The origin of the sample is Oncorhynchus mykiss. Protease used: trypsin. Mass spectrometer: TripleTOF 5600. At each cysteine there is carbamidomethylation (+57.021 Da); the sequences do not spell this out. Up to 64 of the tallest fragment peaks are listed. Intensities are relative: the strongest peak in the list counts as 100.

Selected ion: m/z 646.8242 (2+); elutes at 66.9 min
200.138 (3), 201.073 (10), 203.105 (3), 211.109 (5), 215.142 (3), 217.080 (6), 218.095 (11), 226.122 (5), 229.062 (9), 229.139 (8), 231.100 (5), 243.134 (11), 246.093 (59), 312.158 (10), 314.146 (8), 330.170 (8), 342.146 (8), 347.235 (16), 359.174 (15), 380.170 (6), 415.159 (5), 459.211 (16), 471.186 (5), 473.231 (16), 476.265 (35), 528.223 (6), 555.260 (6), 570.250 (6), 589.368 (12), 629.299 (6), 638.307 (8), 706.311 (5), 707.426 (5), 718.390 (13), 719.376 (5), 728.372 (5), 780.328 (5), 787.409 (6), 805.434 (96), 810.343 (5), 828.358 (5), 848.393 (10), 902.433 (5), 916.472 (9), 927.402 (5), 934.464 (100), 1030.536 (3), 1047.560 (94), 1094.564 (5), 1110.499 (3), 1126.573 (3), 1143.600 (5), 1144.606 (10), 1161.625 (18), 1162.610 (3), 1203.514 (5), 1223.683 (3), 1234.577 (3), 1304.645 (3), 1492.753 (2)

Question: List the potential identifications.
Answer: MNLESEIESLK
Confidence in the match: almost certain, 99%
Not ruled out: n/a

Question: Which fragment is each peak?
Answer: 347.235 y3 | 476.265 y4 | 718.390 y6 | 805.434 y7 | 934.464 y8 | 1047.560 y9 | 246.093 b2 | 359.174 b3 | 787.409 y7-H2O | 916.472 y8-H2O | 1030.536 y9-NH3 | 1143.600 y10-H2O | 229.062 b2-NH3 | 342.146 b3-NH3 | 471.186 b4-NH3 | 218.095 a2 | 638.307 precursor-NH3²⁺ | 217.080 int(ES) | 243.134 int(LE) | 459.211 int(LESE)

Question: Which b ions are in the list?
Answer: b2 and b3.

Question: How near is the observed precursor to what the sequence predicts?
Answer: +0.7 ppm, based on a calculated m/z of 646.8238.